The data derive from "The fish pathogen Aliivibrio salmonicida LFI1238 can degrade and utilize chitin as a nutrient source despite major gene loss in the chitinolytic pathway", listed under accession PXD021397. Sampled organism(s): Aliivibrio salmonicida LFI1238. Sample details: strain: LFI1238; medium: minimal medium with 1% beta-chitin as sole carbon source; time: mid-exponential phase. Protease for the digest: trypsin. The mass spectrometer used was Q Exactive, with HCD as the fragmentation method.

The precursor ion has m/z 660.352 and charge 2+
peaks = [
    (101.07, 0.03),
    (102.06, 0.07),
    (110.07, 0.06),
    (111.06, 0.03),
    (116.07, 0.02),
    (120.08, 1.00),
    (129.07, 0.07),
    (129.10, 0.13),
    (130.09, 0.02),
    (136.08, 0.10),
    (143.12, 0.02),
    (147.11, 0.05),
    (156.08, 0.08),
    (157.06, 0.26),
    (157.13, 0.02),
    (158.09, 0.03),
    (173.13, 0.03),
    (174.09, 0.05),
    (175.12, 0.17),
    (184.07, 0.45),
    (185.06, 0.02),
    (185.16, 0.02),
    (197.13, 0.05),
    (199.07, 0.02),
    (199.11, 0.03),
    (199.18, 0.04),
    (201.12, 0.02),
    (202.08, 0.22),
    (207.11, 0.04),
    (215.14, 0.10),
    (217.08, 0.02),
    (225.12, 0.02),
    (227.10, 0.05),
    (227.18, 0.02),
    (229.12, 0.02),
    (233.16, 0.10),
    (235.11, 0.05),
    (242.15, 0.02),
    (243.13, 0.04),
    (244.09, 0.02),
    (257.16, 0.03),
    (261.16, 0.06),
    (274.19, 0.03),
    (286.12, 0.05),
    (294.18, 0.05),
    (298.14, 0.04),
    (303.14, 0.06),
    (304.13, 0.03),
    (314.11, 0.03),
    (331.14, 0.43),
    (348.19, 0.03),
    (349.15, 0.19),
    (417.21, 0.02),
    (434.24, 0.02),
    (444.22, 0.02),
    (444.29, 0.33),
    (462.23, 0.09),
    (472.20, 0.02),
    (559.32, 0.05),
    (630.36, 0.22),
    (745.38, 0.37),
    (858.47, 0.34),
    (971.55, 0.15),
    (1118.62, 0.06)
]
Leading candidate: [+57.0215]-GSFLIDADGLVR
Confidence in the match: 70%
Other candidates: none
Neutral mass: 1318.689 Da
Annotated peaks:
F immonium: 120.08
y1-NH3: 158.09
a2: 174.09
y1: 175.12
b2-H2O: 184.07
int(LI-CO): 199.18
int(ID-CO): 201.12
b2: 202.08
int(SF-CO): 207.11
int(LI): 227.18
int(ID): 229.12
int(FL-CO): 233.16
int(SF): 235.11
int(ADG): 244.09
y2-NH3: 257.16
int(FL): 261.16
y2: 274.19
b3-H2O: 331.14
int(SFL): 348.19
b3: 349.15
a4: 434.24
b4-H2O: 444.22
y4: 444.29
b4: 462.23
y5: 559.32
y6: 630.36
y7: 745.38
y8: 858.47
y9: 971.55
y10: 1118.62